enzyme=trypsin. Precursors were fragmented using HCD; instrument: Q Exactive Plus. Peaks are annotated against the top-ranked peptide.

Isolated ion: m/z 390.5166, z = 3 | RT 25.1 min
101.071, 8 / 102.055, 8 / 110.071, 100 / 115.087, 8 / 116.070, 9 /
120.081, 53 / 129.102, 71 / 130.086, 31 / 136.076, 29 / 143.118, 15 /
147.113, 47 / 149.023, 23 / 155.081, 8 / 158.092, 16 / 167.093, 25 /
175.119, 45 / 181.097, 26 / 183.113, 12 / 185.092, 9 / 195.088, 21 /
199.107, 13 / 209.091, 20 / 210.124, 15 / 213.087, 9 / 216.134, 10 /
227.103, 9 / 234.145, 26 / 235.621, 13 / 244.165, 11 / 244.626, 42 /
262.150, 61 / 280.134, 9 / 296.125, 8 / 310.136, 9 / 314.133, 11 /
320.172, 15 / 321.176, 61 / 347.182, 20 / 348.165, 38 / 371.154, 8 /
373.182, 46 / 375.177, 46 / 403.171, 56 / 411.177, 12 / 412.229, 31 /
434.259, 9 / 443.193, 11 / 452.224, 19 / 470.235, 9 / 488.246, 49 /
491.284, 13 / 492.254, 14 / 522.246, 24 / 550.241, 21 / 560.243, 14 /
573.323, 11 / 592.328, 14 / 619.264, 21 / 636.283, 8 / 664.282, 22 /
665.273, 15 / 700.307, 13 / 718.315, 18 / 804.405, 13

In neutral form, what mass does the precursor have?
Applying (m/z − 1.00728) × 3 yields 1168.528 Da.

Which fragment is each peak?
110.071  imm. H
262.150  y2
403.171  b4-H2O
120.081  imm. F
488.246  y4
373.182  y3-H2O
175.119  y1
244.626  y4(2+)
167.093  int. GH-CO
664.282  b6-H2O
550.241  b5-H2O
195.088  int. GH
209.091  b2-H2O
158.092  y1-NH3
665.273  b6-NH3
199.107  a2
235.621  y4-H2O(2+)
314.133  int. PES
227.103  b2
470.235  y4-H2O
102.055  a1
155.081  int. PG
296.125  int. PES-H2O

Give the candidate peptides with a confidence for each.
EPGHFNPESR, probability 0.99
Looks chimeric with: QVHPDTGISSK (3+), giving y1 147.113, y2 234.145, y3 321.176, y4 434.259, y5 491.284, y6 592.328, y8 804.405